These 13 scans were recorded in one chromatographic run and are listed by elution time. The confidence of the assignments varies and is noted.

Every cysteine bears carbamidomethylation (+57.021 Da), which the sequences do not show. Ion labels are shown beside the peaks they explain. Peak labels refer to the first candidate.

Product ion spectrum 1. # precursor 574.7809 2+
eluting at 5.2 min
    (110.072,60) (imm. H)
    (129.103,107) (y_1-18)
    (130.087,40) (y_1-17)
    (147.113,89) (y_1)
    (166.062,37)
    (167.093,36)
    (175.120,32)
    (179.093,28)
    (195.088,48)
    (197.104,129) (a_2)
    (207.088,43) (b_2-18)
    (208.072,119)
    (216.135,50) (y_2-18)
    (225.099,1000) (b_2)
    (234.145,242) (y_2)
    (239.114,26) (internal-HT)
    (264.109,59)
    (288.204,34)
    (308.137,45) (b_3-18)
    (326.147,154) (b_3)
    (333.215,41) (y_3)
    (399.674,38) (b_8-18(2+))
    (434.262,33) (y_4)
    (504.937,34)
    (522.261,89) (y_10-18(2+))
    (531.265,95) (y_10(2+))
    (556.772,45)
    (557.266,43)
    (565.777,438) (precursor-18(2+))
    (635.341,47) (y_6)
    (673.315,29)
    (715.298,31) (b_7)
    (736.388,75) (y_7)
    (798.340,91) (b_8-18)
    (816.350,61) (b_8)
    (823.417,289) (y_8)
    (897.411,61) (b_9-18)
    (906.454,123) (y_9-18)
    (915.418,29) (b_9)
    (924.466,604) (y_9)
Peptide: SHTSTSNTVSK
Match confidence: 0.99
Mods: none; Organism: Danio rerio

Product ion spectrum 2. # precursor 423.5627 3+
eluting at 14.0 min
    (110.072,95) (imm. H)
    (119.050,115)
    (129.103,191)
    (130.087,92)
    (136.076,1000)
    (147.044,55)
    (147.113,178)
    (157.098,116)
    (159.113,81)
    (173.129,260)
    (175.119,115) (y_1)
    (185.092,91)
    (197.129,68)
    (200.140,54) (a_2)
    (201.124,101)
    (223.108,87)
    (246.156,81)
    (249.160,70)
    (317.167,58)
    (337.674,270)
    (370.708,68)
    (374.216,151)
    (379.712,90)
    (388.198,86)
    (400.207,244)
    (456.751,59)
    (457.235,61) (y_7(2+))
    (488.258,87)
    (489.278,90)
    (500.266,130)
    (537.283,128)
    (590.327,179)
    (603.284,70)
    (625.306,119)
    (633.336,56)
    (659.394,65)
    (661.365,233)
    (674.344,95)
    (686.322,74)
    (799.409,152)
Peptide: NLKPFIEHDR
Match confidence: 0.60
Other possibilities: something else [0.40]

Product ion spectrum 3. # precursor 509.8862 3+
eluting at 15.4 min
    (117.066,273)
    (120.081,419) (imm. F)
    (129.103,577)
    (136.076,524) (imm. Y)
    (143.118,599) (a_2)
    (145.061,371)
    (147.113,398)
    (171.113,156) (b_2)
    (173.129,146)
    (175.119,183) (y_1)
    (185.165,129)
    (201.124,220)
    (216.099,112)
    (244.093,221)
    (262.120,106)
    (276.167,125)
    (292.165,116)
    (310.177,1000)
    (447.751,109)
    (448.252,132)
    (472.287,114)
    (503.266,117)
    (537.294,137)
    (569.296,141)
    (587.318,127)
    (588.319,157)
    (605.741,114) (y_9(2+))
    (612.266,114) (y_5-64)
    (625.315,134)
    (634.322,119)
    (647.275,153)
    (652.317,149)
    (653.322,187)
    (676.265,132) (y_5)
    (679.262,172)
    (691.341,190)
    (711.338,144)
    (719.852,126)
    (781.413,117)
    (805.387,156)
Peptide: AVFNEYQHM[Oxidation]CGR
Match confidence: 0.90
Mods: oxidation on M9; Organism: Danio rerio

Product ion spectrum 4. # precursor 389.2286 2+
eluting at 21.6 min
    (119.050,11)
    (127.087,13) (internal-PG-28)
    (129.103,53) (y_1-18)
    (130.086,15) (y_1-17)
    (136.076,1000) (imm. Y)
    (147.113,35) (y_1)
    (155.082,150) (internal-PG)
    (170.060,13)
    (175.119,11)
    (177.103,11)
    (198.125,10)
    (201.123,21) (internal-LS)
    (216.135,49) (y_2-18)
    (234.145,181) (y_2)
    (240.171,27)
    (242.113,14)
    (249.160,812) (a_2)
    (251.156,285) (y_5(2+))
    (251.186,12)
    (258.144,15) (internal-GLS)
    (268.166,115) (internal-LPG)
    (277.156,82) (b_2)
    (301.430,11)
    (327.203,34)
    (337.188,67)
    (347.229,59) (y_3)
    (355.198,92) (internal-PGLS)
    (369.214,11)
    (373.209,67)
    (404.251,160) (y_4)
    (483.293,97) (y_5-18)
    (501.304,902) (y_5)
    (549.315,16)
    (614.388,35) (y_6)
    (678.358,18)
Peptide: YLPGLSK
Match confidence: 0.99
Mods: none; Organism: Danio rerio

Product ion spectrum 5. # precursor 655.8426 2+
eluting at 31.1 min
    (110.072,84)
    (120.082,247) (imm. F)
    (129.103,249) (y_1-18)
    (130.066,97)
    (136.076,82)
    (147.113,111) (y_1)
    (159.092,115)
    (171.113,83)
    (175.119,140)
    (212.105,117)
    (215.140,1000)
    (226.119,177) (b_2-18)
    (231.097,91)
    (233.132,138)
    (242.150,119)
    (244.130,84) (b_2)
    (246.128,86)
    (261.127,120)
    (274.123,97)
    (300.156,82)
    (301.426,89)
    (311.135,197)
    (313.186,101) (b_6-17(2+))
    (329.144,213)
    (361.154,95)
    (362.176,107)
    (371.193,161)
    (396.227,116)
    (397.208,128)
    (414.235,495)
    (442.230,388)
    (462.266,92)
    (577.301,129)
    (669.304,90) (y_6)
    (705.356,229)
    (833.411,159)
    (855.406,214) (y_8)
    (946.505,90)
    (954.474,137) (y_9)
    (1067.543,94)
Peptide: DKLVSVGTCFGK
Match confidence: 0.90
Mods: only the fixed ones; Organism: Danio rerio

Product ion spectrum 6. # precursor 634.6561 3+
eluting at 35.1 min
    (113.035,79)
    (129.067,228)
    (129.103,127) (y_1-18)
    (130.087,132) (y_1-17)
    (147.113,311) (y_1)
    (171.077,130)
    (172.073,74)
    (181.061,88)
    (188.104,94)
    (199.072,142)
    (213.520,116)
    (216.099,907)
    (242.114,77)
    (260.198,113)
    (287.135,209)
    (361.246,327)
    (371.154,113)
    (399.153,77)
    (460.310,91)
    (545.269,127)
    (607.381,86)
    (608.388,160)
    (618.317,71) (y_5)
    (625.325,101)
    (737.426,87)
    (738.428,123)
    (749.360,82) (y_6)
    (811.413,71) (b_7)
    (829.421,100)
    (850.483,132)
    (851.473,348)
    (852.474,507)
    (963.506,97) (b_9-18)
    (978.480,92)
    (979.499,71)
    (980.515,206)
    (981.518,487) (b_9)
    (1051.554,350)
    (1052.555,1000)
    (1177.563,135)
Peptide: LM[Oxidation]HQTALLGTAMEDARK
Match confidence: 0.90
Mods: oxidation on M2; Organism: Danio rerio
Looks chimeric with: TNAENEFVTIK, charge 2, m/z 633.32; its peaks: 216.10 is b_2; 260.20 is y_2; 287.14 is b_3; 361.25 is y_3; 460.31 is y_4; 607.38 is y_5

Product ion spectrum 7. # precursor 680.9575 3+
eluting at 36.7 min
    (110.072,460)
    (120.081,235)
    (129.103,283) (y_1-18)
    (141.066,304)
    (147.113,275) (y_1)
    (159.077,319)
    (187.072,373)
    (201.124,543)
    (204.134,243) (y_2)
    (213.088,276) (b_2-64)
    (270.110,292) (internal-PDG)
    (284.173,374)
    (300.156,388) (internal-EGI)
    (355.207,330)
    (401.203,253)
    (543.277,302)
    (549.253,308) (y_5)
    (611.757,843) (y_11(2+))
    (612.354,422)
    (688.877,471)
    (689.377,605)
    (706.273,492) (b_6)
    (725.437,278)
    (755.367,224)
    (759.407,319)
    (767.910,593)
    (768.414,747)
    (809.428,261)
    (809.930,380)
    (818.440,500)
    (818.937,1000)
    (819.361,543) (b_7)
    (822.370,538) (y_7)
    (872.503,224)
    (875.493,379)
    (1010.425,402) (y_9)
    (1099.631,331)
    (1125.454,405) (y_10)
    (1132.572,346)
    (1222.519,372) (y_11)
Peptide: M[Oxidation]EKDEGIPDGMCIDTEGK
Match confidence: 0.90
Mods: oxidation on M1; Organism: Danio rerio

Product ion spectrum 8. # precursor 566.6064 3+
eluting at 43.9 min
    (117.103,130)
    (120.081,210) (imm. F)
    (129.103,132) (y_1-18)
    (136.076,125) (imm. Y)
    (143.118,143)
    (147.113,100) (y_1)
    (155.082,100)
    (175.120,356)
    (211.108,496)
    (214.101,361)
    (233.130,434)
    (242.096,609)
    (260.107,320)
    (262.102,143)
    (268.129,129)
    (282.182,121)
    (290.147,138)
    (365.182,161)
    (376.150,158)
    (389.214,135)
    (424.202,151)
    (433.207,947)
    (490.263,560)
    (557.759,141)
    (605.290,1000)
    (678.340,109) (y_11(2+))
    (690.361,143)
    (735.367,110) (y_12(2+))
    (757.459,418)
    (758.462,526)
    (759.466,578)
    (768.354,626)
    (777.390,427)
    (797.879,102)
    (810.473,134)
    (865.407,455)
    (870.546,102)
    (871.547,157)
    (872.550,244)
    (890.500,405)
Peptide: NNNYRPVGDSWFTK
Match confidence: 0.60
Other possibilities: something else [0.40]

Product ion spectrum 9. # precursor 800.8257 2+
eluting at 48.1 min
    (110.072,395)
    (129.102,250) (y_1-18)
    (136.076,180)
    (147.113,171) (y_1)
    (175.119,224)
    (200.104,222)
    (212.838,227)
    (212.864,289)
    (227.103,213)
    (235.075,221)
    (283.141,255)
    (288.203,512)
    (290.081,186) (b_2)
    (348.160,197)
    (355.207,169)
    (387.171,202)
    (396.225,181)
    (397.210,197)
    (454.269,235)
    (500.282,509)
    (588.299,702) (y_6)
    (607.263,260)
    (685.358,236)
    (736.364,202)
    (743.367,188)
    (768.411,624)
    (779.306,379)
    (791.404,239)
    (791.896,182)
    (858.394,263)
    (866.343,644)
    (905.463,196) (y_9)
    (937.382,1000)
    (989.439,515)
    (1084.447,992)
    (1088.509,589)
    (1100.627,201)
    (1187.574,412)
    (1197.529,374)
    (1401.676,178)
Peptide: CECDMGFIPTADGK
Match confidence: 0.90
Mods: only the fixed ones; Organism: Danio rerio
Looks chimeric with: QATIVVMDQDPDIR, charge 2, m/z 800.90; its peaks: 175.12 is y_1; 200.10 is b_2; 288.20 is y_2; 500.28 is y_4; 743.37 is y_6; 858.39 is y_7; 989.44 is y_8; 1088.51 is y_9; 1187.57 is y_10

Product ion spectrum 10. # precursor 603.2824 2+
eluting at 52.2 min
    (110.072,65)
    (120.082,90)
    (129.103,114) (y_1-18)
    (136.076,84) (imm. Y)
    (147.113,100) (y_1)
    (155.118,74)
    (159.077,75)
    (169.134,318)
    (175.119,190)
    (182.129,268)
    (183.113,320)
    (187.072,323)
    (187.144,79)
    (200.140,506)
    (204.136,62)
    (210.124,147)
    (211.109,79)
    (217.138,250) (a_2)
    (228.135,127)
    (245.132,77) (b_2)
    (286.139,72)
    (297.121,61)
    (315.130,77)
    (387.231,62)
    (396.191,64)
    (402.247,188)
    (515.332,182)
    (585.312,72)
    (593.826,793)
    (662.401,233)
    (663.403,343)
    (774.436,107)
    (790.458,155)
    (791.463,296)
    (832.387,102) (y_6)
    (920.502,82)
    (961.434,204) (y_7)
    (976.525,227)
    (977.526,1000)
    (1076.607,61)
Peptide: LMEYYEMVK
Match confidence: 0.90
Mods: none; Organism: Danio rerio

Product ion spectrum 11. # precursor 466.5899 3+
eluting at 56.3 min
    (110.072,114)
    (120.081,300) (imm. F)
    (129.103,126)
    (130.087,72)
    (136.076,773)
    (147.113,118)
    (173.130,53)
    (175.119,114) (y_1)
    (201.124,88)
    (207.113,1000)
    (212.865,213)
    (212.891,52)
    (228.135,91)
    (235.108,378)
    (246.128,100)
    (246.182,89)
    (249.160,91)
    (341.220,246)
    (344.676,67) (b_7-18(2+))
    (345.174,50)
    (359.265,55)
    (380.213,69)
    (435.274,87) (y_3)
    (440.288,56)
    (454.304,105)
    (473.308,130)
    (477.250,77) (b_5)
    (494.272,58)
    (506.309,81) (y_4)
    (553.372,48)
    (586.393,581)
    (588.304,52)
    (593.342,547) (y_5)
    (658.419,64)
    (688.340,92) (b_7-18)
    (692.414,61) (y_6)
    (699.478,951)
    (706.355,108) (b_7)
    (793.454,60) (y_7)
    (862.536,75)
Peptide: KGGSFQTVSALFR
Match confidence: 0.99
Mods: none
Looks chimeric with: AYILNLVK, charge 2, m/z 467.29; its peaks: 147.11 is y_1; 235.11 is b_2; 246.18 is y_2; 359.27 is y_3; 473.31 is y_4; 586.39 is y_5; 699.48 is y_6

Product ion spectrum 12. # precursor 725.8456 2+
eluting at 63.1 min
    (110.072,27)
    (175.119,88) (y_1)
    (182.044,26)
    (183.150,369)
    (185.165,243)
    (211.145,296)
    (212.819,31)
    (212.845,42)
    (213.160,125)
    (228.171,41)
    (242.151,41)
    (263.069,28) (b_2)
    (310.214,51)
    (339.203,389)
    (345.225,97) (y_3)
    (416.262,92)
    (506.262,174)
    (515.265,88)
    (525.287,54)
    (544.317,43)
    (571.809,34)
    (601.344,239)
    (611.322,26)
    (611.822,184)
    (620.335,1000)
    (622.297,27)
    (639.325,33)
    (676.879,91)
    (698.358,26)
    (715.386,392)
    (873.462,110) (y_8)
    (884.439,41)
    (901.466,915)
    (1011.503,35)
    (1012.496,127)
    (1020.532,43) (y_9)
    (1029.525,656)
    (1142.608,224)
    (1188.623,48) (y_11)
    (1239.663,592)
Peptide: DM[Oxidation]PAFPLCASLGR
Match confidence: 0.90
Mods: oxidation on M2
Looks chimeric with: VLPLQWNGQAGLR, charge 2, m/z 726.41; its peaks: 213.16 is b_2; 310.21 is b_3; 416.26 is y_4; 544.32 is y_5; 601.34 is y_6; 715.39 is y_7; 901.47 is y_8; 1029.53 is y_9; 1142.61 is y_10; 1239.66 is y_11

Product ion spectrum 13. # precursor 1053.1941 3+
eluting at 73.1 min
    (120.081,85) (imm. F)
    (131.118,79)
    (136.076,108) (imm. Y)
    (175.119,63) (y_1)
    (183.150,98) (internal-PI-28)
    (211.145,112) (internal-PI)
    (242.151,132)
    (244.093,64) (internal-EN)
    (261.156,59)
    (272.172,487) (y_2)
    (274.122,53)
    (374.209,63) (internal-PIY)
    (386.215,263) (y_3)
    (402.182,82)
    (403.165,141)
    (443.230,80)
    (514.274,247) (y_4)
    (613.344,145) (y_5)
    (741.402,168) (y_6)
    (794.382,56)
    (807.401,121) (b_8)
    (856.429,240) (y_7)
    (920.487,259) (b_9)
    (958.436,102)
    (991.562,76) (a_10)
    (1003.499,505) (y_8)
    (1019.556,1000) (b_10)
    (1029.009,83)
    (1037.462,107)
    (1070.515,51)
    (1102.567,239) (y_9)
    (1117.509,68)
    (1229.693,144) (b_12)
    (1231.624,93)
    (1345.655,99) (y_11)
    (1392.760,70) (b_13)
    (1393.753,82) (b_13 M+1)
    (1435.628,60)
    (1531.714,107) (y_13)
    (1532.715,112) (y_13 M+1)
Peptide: LAIEHGADLVPIYSFGENEVFDQVQNPR
Match confidence: 0.99
Mods: none; Organism: Danio rerio

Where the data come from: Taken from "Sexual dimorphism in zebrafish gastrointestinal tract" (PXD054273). Organism(s): Danio rerio. GI tract homogenized in 1% SDS with sonication; proteins run ~2 cm into 12% SDS-PAGE, in-gel reduction, alkylation and trypsin digestion; peptides extracted with formic acid/acetonitrile; label-free LC-MS/MS on Q Exactive HF. The sample: material: gastrointestinal tract. Peptides were produced with trypsin as the protease. Which instrument and fragmentation? Q Exactive HF and HCD.